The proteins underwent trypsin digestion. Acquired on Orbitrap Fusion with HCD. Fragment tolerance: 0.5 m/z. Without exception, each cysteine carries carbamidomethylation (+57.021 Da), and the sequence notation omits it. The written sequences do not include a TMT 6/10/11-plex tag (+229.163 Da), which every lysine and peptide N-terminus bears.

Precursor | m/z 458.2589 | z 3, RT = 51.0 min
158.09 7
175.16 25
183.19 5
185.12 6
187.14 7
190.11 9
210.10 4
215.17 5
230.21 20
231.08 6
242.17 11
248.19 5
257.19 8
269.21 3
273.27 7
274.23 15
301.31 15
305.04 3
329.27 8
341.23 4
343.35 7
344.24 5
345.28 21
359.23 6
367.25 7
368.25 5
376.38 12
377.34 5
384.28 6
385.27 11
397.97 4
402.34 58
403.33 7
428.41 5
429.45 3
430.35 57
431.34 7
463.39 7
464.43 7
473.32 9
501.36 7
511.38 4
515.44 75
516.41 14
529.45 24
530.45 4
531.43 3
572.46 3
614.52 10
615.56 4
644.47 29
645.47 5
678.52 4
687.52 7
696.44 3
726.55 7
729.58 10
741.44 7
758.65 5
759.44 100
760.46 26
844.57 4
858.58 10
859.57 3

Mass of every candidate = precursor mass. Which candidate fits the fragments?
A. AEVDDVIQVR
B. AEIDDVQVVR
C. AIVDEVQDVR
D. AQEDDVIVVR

AEVDDVIQVR, candidate A. Tally of matched b and y ions: 13 for A, 6 for B, 4 for C and 5 for D.

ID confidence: very high
Matched peaks: y1 (175.16) | y2 (274.23) | y3 (402.34) | y4 (515.44) | y5 (614.52) | y6 (729.58) | y7 (844.57) | b1 (301.31) | b2 (430.35) | b3 (529.45) | b4 (644.47) | b5 (759.44) | b6 (858.58) | y3-17 (385.27) | b3-18 (511.38) | b5-18 (741.44) | a1 (273.27) | y3 M+1 (403.33) | b2 M+1 (431.34) | y4 M+1 (516.41) | b3 M+1 (530.45) | y5 M+1 (615.56) | b4 M+1 (645.47) | b5 M+1 (760.46) | b6 M+1 (859.57)